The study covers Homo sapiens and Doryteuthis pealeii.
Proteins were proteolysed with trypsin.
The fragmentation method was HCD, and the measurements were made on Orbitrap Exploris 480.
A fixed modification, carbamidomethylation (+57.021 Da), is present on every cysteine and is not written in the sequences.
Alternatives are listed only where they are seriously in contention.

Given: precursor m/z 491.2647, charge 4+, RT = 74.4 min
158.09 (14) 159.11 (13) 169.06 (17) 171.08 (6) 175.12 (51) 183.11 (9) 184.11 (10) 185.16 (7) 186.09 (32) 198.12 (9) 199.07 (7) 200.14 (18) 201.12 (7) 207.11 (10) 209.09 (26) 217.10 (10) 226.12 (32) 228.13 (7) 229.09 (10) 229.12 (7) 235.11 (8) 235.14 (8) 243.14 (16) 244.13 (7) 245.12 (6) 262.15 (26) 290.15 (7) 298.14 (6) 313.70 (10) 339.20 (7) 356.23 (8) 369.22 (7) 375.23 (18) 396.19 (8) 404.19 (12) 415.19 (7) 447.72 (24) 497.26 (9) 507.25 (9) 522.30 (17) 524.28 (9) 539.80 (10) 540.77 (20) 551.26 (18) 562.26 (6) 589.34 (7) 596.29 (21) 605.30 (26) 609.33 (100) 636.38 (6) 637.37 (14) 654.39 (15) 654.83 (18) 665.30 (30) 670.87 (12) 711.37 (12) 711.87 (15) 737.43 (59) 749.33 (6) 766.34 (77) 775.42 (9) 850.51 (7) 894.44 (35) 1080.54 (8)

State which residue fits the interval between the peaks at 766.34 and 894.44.
Subtraction gives 128.10, which matches the residue mass of lysine (K) (128.09).

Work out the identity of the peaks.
[(175.12, "y1"), (290.15, "y2"), (404.19, "y3"), (551.26, "y4"), (665.30, "y5"), (766.34, "y6"), (894.44, "y7"), (447.72, "y7²⁺"), (497.26, "y8²⁺"), (1080.54, "y9"), (540.77, "y9²⁺"), (605.30, "y10²⁺"), (654.83, "y11²⁺"), (711.37, "y12²⁺"), (775.42, "y13²⁺"), (186.09, "b2"), (654.39, "b6"), (596.29, "y10-H2O²⁺"), (169.06, "b2-NH3"), (396.19, "b4-NH3"), (524.28, "b5-NH3"), (262.15, "b5-H2O²⁺"), (636.38, "b6-H2O"), (637.37, "b6-NH3"), (158.09, "a2"), (200.14, "int. NL-CO"), (201.12, "int. VE-CO"), (228.13, "int. NL"), (229.12, "int. VE"), (243.14, "int. NK"), (356.23, "int. LNK"), (711.87, "y12²⁺+i")]

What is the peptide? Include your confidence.
ANLNKLVESVKTNFNDR
Probability: 0.99

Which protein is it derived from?
60S ribosomal protein L7a (Q66V63, Doryteuthis pealeii), residues 218 to 234.